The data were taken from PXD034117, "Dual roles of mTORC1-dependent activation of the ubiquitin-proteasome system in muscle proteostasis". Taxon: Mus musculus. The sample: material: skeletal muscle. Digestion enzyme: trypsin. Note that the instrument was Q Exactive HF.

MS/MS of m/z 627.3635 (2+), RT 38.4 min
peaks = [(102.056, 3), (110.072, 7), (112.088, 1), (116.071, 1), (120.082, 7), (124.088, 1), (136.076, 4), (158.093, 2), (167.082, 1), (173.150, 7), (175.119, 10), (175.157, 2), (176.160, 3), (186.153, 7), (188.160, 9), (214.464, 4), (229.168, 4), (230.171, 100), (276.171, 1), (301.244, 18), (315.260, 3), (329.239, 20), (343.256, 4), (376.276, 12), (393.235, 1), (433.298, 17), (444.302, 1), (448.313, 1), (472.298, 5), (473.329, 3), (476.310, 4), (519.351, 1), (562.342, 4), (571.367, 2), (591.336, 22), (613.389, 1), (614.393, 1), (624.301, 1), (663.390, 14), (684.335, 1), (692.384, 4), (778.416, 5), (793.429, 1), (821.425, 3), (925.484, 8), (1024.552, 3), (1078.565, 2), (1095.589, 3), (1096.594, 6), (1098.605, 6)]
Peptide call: [+229.1629]-VFDTEGK[+229.1629], probability 0.99
Modifications: a TMT 6/10/11-plex tag on the N-terminus and a TMT 6/10/11-plex tag on K7; Chemical formula: C51[13C]8H94N10[15N]2O17; Monoisotopic mass: 1252.7069 Da; Share of listed intensity explained: 69%; Backbone bonds with an ion: 6 of 6; From protein: Myosin regulatory light chain 10 (Myl10, Q62082); Position in protein: 141-147; Species: Mus musculus
Assigned peaks:
| m/z | ion |
|---|---|
| 102.056 | imm(E) |
| 120.082 | imm(F) |
| 230.171 | intact tag |
| 301.244 | a1 |
| 329.239 | b1 |
| 376.276 | y1 |
| 433.298 | y2 |
| 448.313 | a2 |
| 476.310 | b2 |
| 562.342 | y3 |
| 591.336 | b3 |
| 663.390 | y4 |
| 692.384 | b4 |
| 778.416 | y5 |
| 793.429 | a5 |
| 821.425 | b5 |
| 925.484 | y6 |